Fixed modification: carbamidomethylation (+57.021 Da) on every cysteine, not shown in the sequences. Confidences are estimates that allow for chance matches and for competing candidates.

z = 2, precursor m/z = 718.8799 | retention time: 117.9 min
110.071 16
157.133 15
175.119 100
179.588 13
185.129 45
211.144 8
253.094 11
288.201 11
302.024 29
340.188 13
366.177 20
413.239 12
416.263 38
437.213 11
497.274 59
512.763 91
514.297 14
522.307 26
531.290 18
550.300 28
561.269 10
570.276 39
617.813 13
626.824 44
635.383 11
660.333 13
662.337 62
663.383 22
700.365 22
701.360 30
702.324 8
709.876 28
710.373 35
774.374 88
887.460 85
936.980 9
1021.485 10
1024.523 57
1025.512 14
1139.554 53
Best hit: LAIDHLNEDQLR (99%)
PTMs: none | Calculated mass: 1435.7419 Da | Explained intensity: 81% | Cleavages seen: 11 of 11 | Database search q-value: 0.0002 | Protein: Troponin T, cardiac muscle (TNNT2, P45379) | Residues: 229-240 | Species: Homo sapiens | Specificity: one end was not made by the enzyme
Labelled peaks: y1 at 175.119, y2 at 288.201, y3 at 416.263, y4 at 531.290, y5 at 660.333, y6 at 774.374, y7 at 887.460, y8 at 1024.523, y8++ at 512.763, y9 at 1139.554, y9++ at 570.276, y10++ at 626.824, y11++ at 662.337, b2 at 185.129, b4 at 413.239, b5 at 550.300, b6 at 663.383, b9 at 1021.485, y9-H2O++ at 561.269, y10-H2O++ at 617.813, a2 at 157.133, a5 at 522.307, precursor-H2O++ at 709.876, precursor-NH3++ at 710.373, DH internal at 253.094, IDH internal at 366.177, AIDH internal at 437.213, immonium H at 110.071

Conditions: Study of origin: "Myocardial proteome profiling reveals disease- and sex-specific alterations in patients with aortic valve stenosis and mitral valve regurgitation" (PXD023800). In terms of species, the sample is from Homo sapiens. Recorded for this sample: run type: pooled QC; method: Q Exactive HF-X, label-free data-dependent acquisition, unfractionated. Cleavage enzyme: trypsin. Fragmented using HCD.